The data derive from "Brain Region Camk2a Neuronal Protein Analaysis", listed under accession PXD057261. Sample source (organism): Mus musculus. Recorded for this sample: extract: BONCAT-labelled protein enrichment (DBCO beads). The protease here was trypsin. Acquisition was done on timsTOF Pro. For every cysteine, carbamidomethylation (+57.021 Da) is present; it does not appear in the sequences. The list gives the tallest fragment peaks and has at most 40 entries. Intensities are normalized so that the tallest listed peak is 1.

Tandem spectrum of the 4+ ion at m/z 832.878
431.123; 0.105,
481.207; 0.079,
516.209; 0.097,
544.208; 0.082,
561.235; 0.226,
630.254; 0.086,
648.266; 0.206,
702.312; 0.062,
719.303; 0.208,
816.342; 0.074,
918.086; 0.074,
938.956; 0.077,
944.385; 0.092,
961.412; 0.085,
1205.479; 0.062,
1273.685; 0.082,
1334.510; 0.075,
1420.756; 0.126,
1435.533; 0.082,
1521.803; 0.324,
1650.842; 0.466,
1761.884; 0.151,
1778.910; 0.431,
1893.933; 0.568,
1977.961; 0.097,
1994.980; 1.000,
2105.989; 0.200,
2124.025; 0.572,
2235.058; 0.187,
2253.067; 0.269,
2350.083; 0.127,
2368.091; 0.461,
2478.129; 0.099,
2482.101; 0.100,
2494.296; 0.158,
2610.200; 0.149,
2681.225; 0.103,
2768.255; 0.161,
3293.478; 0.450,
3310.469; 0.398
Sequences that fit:
1) QGM[+15.9949]DLSANQDEETDQETFQLEIDRDTRK (90%)
Mods: oxidation on M3
Elemental formula: C134H214N40O57S
Calculated mass: 3327.4797 Da
Matched intensity: 79%
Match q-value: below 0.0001
From protein: Fascin (Fscn1, Q61553)
Residues: 277-304
Taxon: Mus musculus
Neutral mass: 3327.483 Da
Residues whose order the peaks leave open: Q1-L5, N8-Q9, Q19-K28
Fragment ions: 431.123 -> b4-17 | 544.208 -> b5-17 | 561.235 -> b5 | 630.254 -> b6-18 | 648.266 -> b6 | 719.303 -> b7 | 938.956 -> y15-17^2+ | 944.385 -> b9-17 | 961.412 -> b9 | 1205.479 -> b11 | 1273.685 -> y10 | 1334.510 -> b12 | 1420.756 -> y11 | 1521.803 -> y12 | 1650.842 -> y13 | 1761.884 -> y14-17 | 1778.910 -> y14 | 1893.933 -> y15 | 1977.961 -> y16-17 | 1994.980 -> y16 | 2124.025 -> y17 | 2235.058 -> y18-18 | 2253.067 -> y18 | 2350.083 -> y19-18 | 2368.091 -> y19 | 2478.129 -> y20-18 | 2610.200 -> y21 | 2681.225 -> y22 | 2768.255 -> y23